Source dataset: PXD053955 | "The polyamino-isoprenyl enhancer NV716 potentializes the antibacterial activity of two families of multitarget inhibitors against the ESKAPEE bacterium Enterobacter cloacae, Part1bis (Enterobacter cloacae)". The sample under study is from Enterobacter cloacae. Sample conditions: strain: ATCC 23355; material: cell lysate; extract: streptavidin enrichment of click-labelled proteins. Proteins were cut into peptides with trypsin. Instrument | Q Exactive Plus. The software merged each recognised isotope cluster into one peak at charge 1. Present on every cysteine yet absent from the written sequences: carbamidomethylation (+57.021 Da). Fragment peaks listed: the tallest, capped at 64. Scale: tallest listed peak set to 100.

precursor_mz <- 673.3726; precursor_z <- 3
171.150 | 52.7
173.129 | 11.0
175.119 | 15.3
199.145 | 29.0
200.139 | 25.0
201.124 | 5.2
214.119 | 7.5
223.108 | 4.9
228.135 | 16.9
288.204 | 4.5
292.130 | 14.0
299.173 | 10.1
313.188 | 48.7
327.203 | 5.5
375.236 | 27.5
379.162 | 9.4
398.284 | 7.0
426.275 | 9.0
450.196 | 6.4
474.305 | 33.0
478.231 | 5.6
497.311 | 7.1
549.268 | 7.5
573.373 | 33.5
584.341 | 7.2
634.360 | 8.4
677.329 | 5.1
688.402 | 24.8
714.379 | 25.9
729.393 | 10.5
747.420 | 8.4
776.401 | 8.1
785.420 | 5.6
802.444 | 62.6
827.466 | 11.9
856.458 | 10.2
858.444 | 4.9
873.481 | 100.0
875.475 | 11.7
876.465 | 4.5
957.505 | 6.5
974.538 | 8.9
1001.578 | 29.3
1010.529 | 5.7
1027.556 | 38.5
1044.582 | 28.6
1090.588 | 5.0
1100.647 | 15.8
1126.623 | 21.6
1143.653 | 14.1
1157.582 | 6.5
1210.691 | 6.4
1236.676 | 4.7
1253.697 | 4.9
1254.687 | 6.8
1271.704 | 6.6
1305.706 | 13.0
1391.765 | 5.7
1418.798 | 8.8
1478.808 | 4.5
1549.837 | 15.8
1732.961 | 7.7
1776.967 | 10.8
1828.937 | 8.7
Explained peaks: 171.150 is a2+, 173.129 is int(SI-CO), 175.119 is y1+, 199.145 is b2+, 200.139 is int(NI-CO), 201.124 is int(SI), 214.119 is int(VN), 228.135 is int(NI), 288.204 is y2+, 292.130 is int(YQ), 299.173 is int(NIA), 313.188 is b3+, 327.203 is int(VNI), 375.236 is y3+, 379.162 is int(SYQ), 426.275 is b4+, 474.305 is y4+, 478.231 is int(SYQV), 497.311 is b5+, 573.373 is y5+, 584.341 is b6+, 688.402 is y6+, 729.393 is b7-H2O+, 785.420 is y7-NH3+, 802.444 is y7+, 856.458 is y8-NH3+, 858.444 is b8-NH3+, 873.481 is y8+, 957.505 is b9-NH3+, 974.538 is b9+, 1027.556 is y9-NH3+, 1044.582 is y9+, 1126.623 is y10-NH3+, 1143.653 is y10+, 1253.697 is y11-H2O+, 1254.687 is y11-NH3+, 1271.704 is y11+
Sequences that fit:
  VVNIASYQVK[Carbamyl]ANDVVSIR (confidence 90%)
Modified residues: carbamylation on K10
Calculated monoisotopic mass: 2017.0956 Da
Share of listed intensity explained: 74%
Bonds covered: 16 of 17
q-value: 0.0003
Protein: Small ribosomal subunit protein uS4 (rpsD, A0A0M3F0X6)
Location: 129-146
Taxon: Enterobacter cloacae
Observed mass: 2017.096 Da